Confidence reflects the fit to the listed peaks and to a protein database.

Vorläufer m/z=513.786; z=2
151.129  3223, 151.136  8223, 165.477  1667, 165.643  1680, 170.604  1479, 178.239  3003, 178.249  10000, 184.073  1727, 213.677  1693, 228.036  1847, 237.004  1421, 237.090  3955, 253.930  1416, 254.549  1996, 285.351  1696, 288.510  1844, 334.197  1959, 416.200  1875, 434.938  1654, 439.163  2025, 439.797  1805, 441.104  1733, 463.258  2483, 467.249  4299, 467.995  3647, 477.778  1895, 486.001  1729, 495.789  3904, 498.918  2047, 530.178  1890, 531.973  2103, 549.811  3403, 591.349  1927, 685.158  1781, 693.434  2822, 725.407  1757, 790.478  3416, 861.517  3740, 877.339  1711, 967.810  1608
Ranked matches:
* (pyro)-QPNLKLLAM(ox), 0.75
* FVAVFLLAM(ox), 0.15
Fragment annotation (best match): {"y2": 237.090, "y4": 463.258, "y5": 591.349, "b7": 790.478, "b8": 861.517}

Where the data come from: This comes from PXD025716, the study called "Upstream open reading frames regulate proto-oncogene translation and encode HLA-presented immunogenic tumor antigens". Material from Homo sapiens was analysed. Recorded for this sample: material: CD34-enriched hematopoietic progenitor cells from mobilized blood; clinical group: benign (no hematological malignancy); extract: HLA class I peptides (W6/32 immunoaffinity); method: nano-LC-MS/MS, Orbitrap Fusion Lumos, CID, positive. Proteolytic digestion was not part of the sample preparation. Fragmentation was carried out by CID.